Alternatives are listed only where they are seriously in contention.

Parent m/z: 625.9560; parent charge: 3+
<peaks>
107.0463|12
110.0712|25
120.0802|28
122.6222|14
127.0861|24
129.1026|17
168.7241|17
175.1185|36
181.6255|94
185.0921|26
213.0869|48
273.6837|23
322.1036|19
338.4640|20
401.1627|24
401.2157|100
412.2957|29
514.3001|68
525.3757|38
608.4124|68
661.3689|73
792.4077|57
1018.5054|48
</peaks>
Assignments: [(175.1185, "y1 +R"), (401.2157, "y3 +PE"), (514.3001, "y4 +L"), (661.3689, "y5 +F"), (792.4077, "y6 +M"), (1018.5054, "y8 +PE"), (213.0869, "b2 +DP"), (185.0921, "a2"), (120.0802, "imm(F)")]
Potential peptides:
#1 DPDTWKDPEMFLPER - 99%
Mods: none | Share of listed intensity explained: 53% | Cleavages seen: 7 of 14 | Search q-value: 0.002 | Observed mass: 1874.846 Da

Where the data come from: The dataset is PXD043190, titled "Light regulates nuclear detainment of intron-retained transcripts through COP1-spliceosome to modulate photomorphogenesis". The origin of the sample is Arabidopsis thaliana. Conditions of this sample: genotype: DCS2 overexpression (YFP tag); treatment: immunoprecipitation bait DCS2 (YFP tag). Proteins were cut into peptides with trypsin. MS2 spectra: HCD, acquired on Orbitrap Fusion.